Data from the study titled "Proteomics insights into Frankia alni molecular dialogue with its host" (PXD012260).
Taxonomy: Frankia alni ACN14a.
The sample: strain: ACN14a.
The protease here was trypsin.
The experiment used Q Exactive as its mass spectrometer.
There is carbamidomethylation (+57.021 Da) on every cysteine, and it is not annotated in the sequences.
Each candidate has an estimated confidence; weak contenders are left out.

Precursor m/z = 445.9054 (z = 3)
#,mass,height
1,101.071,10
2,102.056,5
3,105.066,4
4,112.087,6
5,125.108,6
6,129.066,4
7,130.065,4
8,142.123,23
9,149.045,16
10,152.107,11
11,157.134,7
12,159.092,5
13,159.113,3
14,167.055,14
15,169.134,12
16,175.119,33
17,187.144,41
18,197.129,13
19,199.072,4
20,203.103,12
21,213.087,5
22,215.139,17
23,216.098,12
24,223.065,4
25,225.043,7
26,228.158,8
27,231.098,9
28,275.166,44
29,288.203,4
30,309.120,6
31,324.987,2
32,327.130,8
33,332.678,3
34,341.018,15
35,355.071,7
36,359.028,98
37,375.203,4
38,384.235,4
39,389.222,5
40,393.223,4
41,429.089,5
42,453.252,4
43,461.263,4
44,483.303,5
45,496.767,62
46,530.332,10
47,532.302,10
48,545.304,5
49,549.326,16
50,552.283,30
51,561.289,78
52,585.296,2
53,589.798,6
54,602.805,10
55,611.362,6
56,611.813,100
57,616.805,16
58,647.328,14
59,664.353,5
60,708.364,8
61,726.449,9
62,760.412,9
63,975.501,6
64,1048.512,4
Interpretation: LTESQLDAFRR
ID confidence: 0.99
Modified residues: none | Monoisotopic mass: 1334.6943 Da | Mass error: +0.1 ppm | Intensity explained: 61% | Bonds covered: 8 of 10 | From protein: Pyruvate dehydrogenase E1 component (aceE, Q0RFQ0) | Precursor neutral mass: 1334.694 Da
Identified fragments:
y(1) +R: 175.12
y(4) +AFR: 549.33
y(4)^2+: 275.17
y(5) +D: 664.35
y(5)^2+: 332.68
y(6)^2+ +L: 389.22
y(7)^2+ +Q: 453.25
y(8)^2+ +S: 496.77
y(9)^2+ +E: 561.29
y(10)^2+ +T: 611.81
b(2) +LT: 215.14
y(3)-NH3: 461.26
y(4)-NH3: 532.30
y(5)-NH3: 647.33
y(6)-NH3: 760.41
y(8)-NH3: 975.50
y(9)-H2O^2+: 552.28
y(10)-H2O^2+: 602.81
b(2)-H2O: 197.13
a(2): 187.14
internal TE-CO: 203.10
internal TE-H2O: 213.09
internal SQ: 216.10
internal TE: 231.10
Imm-Q: 101.07
Imm-E: 102.06
Imm-R-NH3: 112.09
Probable co-eluting peptide: VRQVQPVIELR/3 at m/z 446.27, with y(2) 288.20, b(3) 384.24, b(4) 483.30, y(4) 530.33, b(5) 611.36, y(6) 726.45